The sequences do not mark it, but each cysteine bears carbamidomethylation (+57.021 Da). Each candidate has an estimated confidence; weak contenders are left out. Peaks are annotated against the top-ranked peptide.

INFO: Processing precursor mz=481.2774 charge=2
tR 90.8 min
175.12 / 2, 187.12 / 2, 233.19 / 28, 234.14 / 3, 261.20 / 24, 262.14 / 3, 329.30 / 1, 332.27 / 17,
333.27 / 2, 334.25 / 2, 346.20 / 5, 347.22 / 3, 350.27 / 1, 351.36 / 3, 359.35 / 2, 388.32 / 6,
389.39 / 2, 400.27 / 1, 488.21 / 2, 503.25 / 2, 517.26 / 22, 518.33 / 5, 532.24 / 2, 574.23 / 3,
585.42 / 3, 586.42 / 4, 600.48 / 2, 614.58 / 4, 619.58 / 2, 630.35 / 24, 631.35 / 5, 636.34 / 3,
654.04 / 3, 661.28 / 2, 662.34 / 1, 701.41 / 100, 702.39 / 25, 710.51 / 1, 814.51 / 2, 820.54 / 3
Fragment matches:
y6	701.41
a2	233.19
y6 isotope	702.39
y5	630.35
b2	261.20
y4	517.26
b3	332.27
y3	388.32
y5 isotope	631.35
y4 isotope	518.33
b5	574.23
y6(2+)	351.36
y7	814.51
y1	175.12
y3 isotope	389.39
First choice: FLALENVR
Reliability: probable
Other contenders: EMKKLANK (outside chance)
Another sequence also explains some of the peaks.
Modifications: none | Elemental formula: C44H72N12O12 | Precursor mass error: +1.0 ppm | Cleavages seen: 6 of 7 | Neutral mass: 960.540 Da | Order taken from the database: N6-V7

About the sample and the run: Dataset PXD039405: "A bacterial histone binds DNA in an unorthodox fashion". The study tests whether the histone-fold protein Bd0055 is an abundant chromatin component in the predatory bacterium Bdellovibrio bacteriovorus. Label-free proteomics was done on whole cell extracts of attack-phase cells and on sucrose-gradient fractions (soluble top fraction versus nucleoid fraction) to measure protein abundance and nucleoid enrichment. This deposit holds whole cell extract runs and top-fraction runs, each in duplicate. Sample conditions: organism: Bdellovibrio bacteriovorus; material: cells; extract: sucrose gradient top fraction (soluble cytosolic proteins); method: LTQ Orbitrap Velos, CID, 120 min stepped gradient. For digestion, trypsin was used. Fragmentation | CID. Fragment tolerance: 0.5 m/z.